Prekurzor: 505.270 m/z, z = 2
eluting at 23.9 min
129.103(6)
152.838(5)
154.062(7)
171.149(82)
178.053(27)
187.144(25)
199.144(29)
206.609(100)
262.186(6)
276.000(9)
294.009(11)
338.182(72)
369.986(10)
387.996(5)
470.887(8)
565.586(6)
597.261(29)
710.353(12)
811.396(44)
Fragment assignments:
a2: 171.149
b2: 199.144
y2: 338.182
y5: 597.261
y6: 710.353
y7: 811.396
Shortlist: {"VVTLGSDYR": "99%"}
Modified residues: none; Formula: C44H72N12O15; Calculated mass: 1008.5240 Da; Matched intensity: 54%; Backbone bonds with an ion: 4 of 8; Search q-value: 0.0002; From protein: A-type ATP synthase subunit A (atpA, Q8U4A6); Precursor neutral mass: 1008.525 Da

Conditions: Sample: Pyrococcus furiosus. His-tag pulldown on MagneHis beads from lysed cells, acetone precipitation, SDS-PAGE with 23 gel slices, in-gel trypsin digestion, C18 nanoLC, Q Exactive HF DDA Top30; Mascot-merged results per lane. Experimental condition: strain: HisOnly; material: His-tag affinity eluate from cell lysate; genotype: plasmid expressing 6xHis-tag only; treatment: pulldown bait: His-tag only (control); time: 12 hours growth; medium: half-strength SME with yeast extract, peptone, pyruvate; setting: 95 °C, anaerobic. Peptides were generated by digestion with trypsin. Instrument of acquisition: Q Exactive HF.